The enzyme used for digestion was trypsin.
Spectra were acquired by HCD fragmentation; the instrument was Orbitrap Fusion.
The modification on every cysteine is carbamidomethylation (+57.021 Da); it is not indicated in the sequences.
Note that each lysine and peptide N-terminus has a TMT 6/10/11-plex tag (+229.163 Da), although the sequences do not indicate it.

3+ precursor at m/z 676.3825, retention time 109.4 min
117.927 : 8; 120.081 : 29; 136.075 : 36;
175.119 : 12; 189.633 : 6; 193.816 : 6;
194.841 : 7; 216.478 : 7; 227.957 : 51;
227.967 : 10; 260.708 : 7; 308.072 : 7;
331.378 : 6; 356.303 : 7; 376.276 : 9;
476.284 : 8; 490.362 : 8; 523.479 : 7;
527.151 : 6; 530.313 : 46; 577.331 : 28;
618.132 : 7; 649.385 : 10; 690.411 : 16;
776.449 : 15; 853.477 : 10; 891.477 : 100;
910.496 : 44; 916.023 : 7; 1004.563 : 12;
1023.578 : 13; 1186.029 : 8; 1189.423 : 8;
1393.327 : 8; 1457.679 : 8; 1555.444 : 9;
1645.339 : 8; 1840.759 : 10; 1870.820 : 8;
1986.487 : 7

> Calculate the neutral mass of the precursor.
It comes to 2026.126 Da, via (m/z − 1.00728) × 3.

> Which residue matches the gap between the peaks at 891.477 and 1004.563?
Between the peaks lies a gap of 113.086, matching leucine or isoleucine (L/I), for which the residue mass is 113.084.

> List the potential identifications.
TAQFVDLLGYLTLSTR
Probability correct: 0.99

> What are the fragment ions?
175.12	y(1)
476.28	y(4)
577.33	y(5)
690.41	y(6)
853.48	y(7)
910.50	y(8)
1023.58	y(9)
530.31	b(3)
776.45	b(5)
891.48	b(6)
1004.56	b(7)
120.08	immonium F
136.08	immonium Y

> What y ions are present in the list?
y1, y4, y5, y6, y7, y8 and y9.

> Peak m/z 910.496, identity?
It is y(8) at m/z 910.496: the last 8 residues (GYLTLSTR), charge 1+.

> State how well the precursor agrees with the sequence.
The computed m/z is 676.3840; the error is therefore -2.2 ppm.